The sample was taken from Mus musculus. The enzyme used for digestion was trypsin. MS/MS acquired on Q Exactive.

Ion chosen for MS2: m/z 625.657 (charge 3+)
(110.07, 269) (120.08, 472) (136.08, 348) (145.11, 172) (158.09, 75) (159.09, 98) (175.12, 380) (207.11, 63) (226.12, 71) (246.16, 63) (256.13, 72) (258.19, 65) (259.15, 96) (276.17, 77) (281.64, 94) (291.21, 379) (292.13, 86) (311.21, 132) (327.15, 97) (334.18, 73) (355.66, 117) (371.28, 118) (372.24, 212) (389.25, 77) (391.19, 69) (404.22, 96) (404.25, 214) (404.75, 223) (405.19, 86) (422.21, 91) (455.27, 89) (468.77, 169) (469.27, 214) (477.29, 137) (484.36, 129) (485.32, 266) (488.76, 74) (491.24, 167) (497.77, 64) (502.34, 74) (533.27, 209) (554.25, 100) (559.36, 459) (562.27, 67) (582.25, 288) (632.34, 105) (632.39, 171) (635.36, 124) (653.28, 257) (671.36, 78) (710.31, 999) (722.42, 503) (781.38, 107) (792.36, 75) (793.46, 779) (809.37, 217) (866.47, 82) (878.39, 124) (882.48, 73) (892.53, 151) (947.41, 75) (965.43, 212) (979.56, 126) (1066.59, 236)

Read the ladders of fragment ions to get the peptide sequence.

From precursor m/z 625.657 and charge 3+, the neutral mass comes to 1873.949 Da.

The y-ion series, read from the C-terminus, with a start of 19.018 (water plus a proton):
y1 175.12: +156.10 = R
y2 276.17: +101.05 = T
y3 389.25: +113.08 = L/I
y4 502.34: +113.09 = L/I
y5 559.36: +57.02 = G
y6 722.42: +163.06 = Y
y7 793.46: +71.04 = A
y8 892.53: +99.07 = V
y9 979.56: +87.03 = S
y10 1066.59: +87.03 = S
The last y ion falls 808.37 short of MH+, which corresponds to an unresolved gap

b ions read from the N-terminal end; the starting point is a proton (1.007):
b 422.21: +421.20 = possibly N + Y, after taking off the terminal +144.10 (order not shown)
b 582.25: +160.04 = C(+57.02)
b 653.28: +71.03 = A
b 710.31: +57.03 = G
b 809.37: +99.06 = V

The steps fix <421.20>C(+57.02)AGVSSVAYGLLTR, where a mass stands for residues that they leave open. Read L as L or I.

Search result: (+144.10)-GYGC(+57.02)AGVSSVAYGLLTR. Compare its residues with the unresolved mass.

(+144.10)-GYG weighs 421.208, for the gap of 421.20.
Calculated mass 1873.948 Da; observed 1873.949 Da.

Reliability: firm, 99%
Assignments: 175.12 -> y1 +R, 276.17 -> y2 +T, 389.25 -> y3 +L, 502.34 -> y4 +L, 559.36 -> y5 +G, 722.42 -> y6 +Y, 793.46 -> y7 +A, 892.53 -> y8 +V, 979.56 -> y9 +S, 1066.59 -> y10 +S, 422.21 -> b3 +(+144.10)-GYG, 582.25 -> b4 +C(+57.02), 653.28 -> b5 +A, 710.31 -> b6 +G, 809.37 -> b7 +V, 158.09 -> y1-NH3, 878.39 -> b8-H2O, 965.43 -> b9-H2O, 554.25 -> a4, 781.38 -> a7, 292.13 -> internal AYG, 334.18 -> internal VAY, 136.08 -> immonium Y, 145.11 -> whole tag